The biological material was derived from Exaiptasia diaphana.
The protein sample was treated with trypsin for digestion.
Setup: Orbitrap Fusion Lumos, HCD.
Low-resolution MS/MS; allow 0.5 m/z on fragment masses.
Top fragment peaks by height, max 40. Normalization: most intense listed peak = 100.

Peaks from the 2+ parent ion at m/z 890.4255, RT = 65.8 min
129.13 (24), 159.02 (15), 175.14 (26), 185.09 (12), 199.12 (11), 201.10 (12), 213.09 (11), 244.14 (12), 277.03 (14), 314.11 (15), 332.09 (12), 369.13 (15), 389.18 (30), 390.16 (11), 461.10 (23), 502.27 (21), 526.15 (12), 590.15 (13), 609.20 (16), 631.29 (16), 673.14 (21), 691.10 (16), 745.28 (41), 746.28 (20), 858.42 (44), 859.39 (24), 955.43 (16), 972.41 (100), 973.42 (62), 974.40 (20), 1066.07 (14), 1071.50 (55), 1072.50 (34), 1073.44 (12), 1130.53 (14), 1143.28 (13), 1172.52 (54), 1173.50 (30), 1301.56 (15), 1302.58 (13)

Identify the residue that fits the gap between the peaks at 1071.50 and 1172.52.
A difference of 101.02 is observed; it matches threonine (T), residue mass 101.05.

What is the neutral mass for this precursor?
Take the m/z, subtract 1.00728, multiply what remains by 2, and you get 1778.836 Da.

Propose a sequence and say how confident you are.
ESDM(+15.99)ETVNLNEITLR, probability 0.99

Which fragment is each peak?
175.14 y1
199.12 b2-18
314.11 b3-18
332.09 b3
389.18 y3
390.16 y3 M+1
461.10 b4-18
502.27 y4
590.15 b5-18
631.29 y5
691.10 b6-18
745.28 y6
746.28 y6 M+1
858.42 y7
859.39 y7 M+1
955.43 y8-17
972.41 y8
973.42 y8 M+1
1071.50 y9
1072.50 y9 M+1
1172.52 y10
1173.50 y10 M+1
1301.56 y11
1302.58 y11 M+1